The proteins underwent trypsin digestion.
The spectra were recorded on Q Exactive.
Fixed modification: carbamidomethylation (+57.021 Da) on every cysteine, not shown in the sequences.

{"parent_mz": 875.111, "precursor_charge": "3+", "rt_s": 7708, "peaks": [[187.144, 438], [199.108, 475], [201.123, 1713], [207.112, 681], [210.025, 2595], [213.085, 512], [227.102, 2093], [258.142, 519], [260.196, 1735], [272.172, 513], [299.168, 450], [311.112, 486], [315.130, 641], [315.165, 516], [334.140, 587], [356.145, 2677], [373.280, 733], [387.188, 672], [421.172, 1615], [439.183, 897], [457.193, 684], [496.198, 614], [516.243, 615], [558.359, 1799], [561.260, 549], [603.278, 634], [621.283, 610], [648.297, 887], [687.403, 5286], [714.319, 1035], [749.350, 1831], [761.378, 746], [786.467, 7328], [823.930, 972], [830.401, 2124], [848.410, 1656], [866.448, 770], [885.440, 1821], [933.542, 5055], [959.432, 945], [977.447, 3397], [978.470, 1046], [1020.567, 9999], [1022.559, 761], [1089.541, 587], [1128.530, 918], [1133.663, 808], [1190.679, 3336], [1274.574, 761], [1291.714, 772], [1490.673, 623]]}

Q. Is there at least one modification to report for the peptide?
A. No.

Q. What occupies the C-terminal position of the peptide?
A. That is lysine (K).

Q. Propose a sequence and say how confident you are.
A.
#1 SIGEFSQVEPEETGLSFVENAILK - secure

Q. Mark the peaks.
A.
| m/z | ion |
|---|---|
| 187.144 | y3^2 |
| 199.108 | internal EP-CO |
| 201.123 | b2 |
| 227.102 | internal EP |
| 258.142 | b3 |
| 260.196 | y2 |
| 315.130 | internal ENA |
| 315.165 | internal SQV |
| 334.140 | internal GEF |
| 356.145 | internal EPE |
| 373.280 | y3 |
| 387.188 | b4 |
| 421.172 | internal GEFS |
| 457.193 | internal PEET |
| 516.243 | b5-H2O |
| 558.359 | y5 |
| 603.278 | b6-H2O |
| 621.283 | b6 |
| 687.403 | y6 |
| 749.350 | b7 |
| 786.467 | y7 |
| 823.930 | y15^2 |
| 830.401 | b8-H2O |
| 848.410 | b8 |
| 933.542 | y8 |
| 959.432 | b9-H2O |
| 977.447 | b9 |
| 1020.567 | y9 |
| 1133.663 | y10 |
| 1190.679 | y11 |
| 1291.714 | y12 |
| 1490.673 | b14 |

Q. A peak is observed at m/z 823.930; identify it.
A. Peak m/z 823.930 -> y15^2: the last 15 residues (PEETGLSFVENAILK), charge 2+.

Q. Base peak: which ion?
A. The peak at m/z 1020.567 is assigned to y9, which represents the last 9 residues (SFVENAILK), charge 1+.

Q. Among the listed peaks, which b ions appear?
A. b2, b3, b4, b6, b7, b8, b9 and b14.